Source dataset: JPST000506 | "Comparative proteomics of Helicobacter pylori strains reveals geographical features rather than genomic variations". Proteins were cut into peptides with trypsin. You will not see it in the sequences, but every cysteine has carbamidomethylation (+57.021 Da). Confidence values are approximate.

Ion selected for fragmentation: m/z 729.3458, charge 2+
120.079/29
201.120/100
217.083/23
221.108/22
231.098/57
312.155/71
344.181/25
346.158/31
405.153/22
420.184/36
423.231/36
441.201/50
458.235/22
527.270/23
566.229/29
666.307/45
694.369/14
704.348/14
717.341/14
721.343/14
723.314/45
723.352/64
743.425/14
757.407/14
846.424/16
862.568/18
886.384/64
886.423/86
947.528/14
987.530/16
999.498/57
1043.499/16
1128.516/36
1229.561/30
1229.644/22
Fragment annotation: 423.23 = y3, 666.31 = y5, 886.38 = y7, 999.50 = y8, 1128.52 = y9, 1229.56 = y10, 312.16 = b3-H2O, 441.20 = b4-H2O, 717.34 = b6-H2O, 201.12 = a2, 231.10 = internal TE, 344.18 = internal LTE, 120.08 = F immonium
Top hit: DLTELYGQDFEK
Probability correct: 99%
Precursor mass error: +3.3 ppm | Matched intensity: 52% | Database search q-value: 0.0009 | Source protein: Ribonucleoside-diphosphate reductase subunit alpha (nrdA, P55982) | Location: 354-365 | Residues the ladder does not order: D1-L2, Y6-G7, Q8-D9, F10-K12